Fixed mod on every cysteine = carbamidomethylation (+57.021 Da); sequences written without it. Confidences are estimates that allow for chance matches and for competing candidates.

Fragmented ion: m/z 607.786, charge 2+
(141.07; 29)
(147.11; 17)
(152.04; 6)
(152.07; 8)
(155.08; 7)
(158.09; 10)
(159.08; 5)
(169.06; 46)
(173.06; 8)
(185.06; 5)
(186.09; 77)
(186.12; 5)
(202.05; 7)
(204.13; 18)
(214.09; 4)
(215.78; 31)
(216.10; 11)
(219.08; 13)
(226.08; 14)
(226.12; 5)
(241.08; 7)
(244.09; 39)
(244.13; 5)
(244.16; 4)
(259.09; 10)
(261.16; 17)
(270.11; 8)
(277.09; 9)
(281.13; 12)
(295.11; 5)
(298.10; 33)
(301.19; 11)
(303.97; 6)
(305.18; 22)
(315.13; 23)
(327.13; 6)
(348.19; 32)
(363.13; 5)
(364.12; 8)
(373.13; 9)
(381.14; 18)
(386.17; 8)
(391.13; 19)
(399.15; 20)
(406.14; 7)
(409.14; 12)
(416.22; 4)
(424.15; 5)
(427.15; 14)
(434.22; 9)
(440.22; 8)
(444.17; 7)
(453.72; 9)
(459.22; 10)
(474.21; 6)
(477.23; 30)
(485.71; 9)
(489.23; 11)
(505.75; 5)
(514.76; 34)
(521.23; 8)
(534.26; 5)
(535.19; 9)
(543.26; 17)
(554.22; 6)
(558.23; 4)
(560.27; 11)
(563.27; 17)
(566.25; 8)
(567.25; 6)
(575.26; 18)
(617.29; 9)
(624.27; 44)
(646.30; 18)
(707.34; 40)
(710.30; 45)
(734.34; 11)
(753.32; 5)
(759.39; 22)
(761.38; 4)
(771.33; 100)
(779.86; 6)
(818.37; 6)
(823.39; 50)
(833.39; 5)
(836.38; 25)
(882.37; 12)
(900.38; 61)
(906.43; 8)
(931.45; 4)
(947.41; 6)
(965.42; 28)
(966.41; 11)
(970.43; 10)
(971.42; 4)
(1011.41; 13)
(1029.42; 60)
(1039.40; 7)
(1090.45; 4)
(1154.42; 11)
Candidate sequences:
  GEPGSSGVDGAPGK: fairly high, 90%
Modified residues: none; Share of listed intensity explained: 10%; Bond coverage: 5 of 13
Peak assignments: 147.11 is y1, 159.08 is a2, 169.06 is b2-H2O, 186.12 is y2-H2O, 204.13 is y2, 301.19 is y3, 505.75 is y12-H2O(2+), 514.76 is y12(2+), 554.22 is b7-H2O, 931.45 is y11
Apparently also in the isolation window: GDAM[+15.9949]IM[+15.9949]EETGK (2+), giving 173.06 is b2, 244.09 is b3, 305.18 is y3, 391.13 is b4, 434.22 is y4, 563.27 is y5, 710.30 is y6, 823.39 is y7, 970.43 is y8

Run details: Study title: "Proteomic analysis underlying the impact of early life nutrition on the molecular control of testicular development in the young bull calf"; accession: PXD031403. The biological material was derived from Bos taurus. Testis tissue homogenized, digested with PreOmics iST kit; label-free DDA on Q Exactive HF-X with M-Class UPLC, C18 column, 85 min gradient. The sample: material: testes parenchyma. Enzymatic digestion was performed using trypsin. The fragments were produced by HCD.